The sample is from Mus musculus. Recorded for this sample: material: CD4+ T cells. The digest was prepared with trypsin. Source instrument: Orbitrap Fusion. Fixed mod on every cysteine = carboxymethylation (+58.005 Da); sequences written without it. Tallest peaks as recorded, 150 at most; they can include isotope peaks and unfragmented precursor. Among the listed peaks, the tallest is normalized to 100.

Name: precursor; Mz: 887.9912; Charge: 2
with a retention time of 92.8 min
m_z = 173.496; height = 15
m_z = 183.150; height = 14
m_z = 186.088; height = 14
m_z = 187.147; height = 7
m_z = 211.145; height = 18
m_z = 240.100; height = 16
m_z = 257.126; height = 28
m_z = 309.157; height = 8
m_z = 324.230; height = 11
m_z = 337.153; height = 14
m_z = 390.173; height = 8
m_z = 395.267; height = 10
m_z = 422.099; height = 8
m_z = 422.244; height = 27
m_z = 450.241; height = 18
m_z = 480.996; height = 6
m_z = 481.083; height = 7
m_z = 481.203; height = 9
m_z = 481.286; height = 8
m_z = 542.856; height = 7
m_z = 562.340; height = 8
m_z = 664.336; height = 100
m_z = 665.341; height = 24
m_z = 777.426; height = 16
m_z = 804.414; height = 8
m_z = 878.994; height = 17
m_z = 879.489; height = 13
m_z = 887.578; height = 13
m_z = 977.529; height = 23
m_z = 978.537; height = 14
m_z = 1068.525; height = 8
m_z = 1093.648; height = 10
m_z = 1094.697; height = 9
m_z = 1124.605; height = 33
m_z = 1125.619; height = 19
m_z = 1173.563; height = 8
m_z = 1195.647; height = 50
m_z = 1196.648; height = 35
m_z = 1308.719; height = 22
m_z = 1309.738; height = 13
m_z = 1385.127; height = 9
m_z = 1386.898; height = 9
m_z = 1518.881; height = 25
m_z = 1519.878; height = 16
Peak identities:
m/z 183.150: internal PL-CO
m/z 186.088: b2
m/z 211.145: internal PL
m/z 240.100: b3-NH3
m/z 257.126: b3
m/z 324.230: internal PLI
m/z 337.153: b4-NH3
m/z 395.267: internal APLI
m/z 450.241: b5-NH3
m/z 562.340: b6-H2O
m/z 664.336: y5
m/z 665.341: y5 iso1
m/z 777.426: y6
m/z 878.994: parent-H2O(2+)
m/z 879.489: parent-H2O(2+) iso1
m/z 977.529: y8
m/z 978.537: y8 iso1
m/z 1093.648: b11-H2O
m/z 1124.605: y9
m/z 1195.647: y10
m/z 1196.648: y10 iso1
m/z 1308.719: y11
m/z 1518.881: y13
m/z 1519.878: y13 iso1
Top candidate: QGAPLIAFSLLPYEQK [0.99]
Chemical formula: C84H131N19O23
Calculated mass: 1773.9665 Da
Mass error: +0.7 ppm
Matched intensity: 73%
Bonds covered: 8 of 15
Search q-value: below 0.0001
From protein: Pre-rRNA-processing protein TSR1 homolog (Tsr1, Q5SWD9)
Organism: Mus musculus
Stretches of unproven order: Q1-G2, P4-L5, S9-L10, P12-K16